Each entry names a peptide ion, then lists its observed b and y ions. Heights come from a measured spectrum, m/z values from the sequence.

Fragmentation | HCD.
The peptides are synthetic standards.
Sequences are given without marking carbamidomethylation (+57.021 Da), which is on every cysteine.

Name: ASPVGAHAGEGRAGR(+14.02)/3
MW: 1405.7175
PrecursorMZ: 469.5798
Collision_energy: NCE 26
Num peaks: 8
159.08 10 b2
265.66 7 y5^2+
394.21 7 y8^2+
462.74 17 y9^2+
498.26 10 y10^2+
526.77 100 y11^2+
576.31 30 y12^2+
624.83 87 y13^2+

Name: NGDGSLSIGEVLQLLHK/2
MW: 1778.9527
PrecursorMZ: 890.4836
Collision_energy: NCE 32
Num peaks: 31
147.11 5 y1
172.07 12 b2
284.17 29 y2
287.10 9 b3
344.12 7 b4
397.26 17 y3
431.15 9 b5
510.34 16 y4
544.24 5 b6
575.35 3 y10^2+
618.87 3 y11^2+
631.27 6 b7
638.40 15 y5
675.41 1 y12^2+
718.93 2 y13^2+
744.35 2 b8
747.44 4 y14^2+
751.48 22 y6
801.37 2 b9
833.46 3 y16^2+
850.55 15 y7
930.42 2 b10
979.59 12 y8
1029.48 2 b11
1036.61 100 y9
1149.70 33 y10
1236.73 70 y11
1349.82 16 y12
1383.71 1 b14
1436.85 6 y13
1493.87 8 y14

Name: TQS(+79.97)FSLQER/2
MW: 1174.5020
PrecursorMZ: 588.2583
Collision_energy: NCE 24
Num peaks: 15
175.12 7 y1
230.11 71 b2
304.16 12 y2
397.11 10 b3
432.22 19 y3
537.73 13 y8^2+
544.18 1 b4
545.30 18 y4
631.21 2 b5
632.34 49 y5
744.30 1 b6
779.40 41 y6
872.35 3 b7
946.40 100 y7
1001.40 1 b8

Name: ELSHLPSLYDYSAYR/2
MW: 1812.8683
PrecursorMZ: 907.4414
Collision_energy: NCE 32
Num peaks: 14
175.12 4 y1
243.13 2 b2
338.18 10 y2
467.22 27 b4
496.25 1 y4
580.31 20 b5
617.79 1 y10^2+
659.31 17 y5
774.34 3 y6
937.41 3 y7
1050.49 2 y8
1137.52 4 y9
1234.57 100 y10
1347.66 13 y11

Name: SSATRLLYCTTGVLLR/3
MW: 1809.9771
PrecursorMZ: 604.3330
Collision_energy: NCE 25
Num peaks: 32
175.07 15 b2
175.12 5 y1
288.20 8 y2
308.67 6 b6^2+
329.72 9 y6^2+
365.22 12 b7^2+
380.24 4 y7^2+
401.29 20 y3
446.75 15 b8^2+
460.26 17 y8^2+
500.36 17 y4
503.26 6 b5
526.76 17 b9^2+
541.79 12 y9^2+
557.38 100 y5
577.29 10 b10^2+
598.33 21 y10^2+
616.34 12 b6
656.32 2 b12^2+
658.42 69 y6
705.86 3 b13^2+
729.43 54 b7
732.92 6 y12^2+
759.47 60 y7
783.45 25 y13^2+
818.96 59 y14^2+
862.48 8 y15^2+
892.49 45 b8
919.50 38 y8
1052.52 15 b9
1082.57 20 y9
1153.57 7 b10